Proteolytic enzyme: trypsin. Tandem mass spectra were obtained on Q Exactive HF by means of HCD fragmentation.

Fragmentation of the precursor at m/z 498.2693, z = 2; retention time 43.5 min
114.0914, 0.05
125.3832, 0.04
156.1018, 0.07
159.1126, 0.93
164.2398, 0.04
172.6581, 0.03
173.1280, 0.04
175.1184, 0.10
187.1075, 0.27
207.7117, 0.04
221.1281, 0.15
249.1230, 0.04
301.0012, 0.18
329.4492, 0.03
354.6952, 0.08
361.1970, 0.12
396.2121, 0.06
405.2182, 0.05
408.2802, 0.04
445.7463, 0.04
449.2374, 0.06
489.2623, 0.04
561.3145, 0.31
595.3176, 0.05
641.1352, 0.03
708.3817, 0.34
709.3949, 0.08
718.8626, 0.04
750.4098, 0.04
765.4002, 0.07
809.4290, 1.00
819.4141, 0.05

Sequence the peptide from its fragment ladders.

The neutral mass calculated from the precursor m/z 498.2693 and charge 2+ is 994.524 Da.

y ions, from the C-terminus, starting at water plus a proton (19.018):
y1 175.1184: +156.1006 = R
y2 361.1970: +186.0786 = W
y? 561.3145: +200.1175 = a gap, perhaps L/I + S, or T + V
y? 708.3817: +147.0672 = F
y? 809.4290: +101.0473 = T
Remaining mass between the last y ion and MH+: 186.10 = a gap, perhaps S + V

That gives <186.10>TF<200.1175>WR; these steps do not settle the rest.

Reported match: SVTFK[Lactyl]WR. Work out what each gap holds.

Gap 186.10 -> SV (186.100)
Gap 200.1175 -> K[Lactyl] (200.116)
The peptide's calculated mass is 994.524 Da.

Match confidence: fairly confident, 90%
Annotation:
- 159.1126: a2
- 175.1184: y1
- 187.1075: b2
- 221.1281: internal TF-CO
- 249.1230: internal TF
- 354.6952: y4++
- 361.1970: y2
- 396.2121: y5-H2O++
- 405.2182: y5++
- 445.7463: y6-H2O++
- 449.2374: internal TFK[Lactyl]
- 489.2623: precursor-H2O++
- 561.3145: y3
- 708.3817: y4
- 809.4290: y5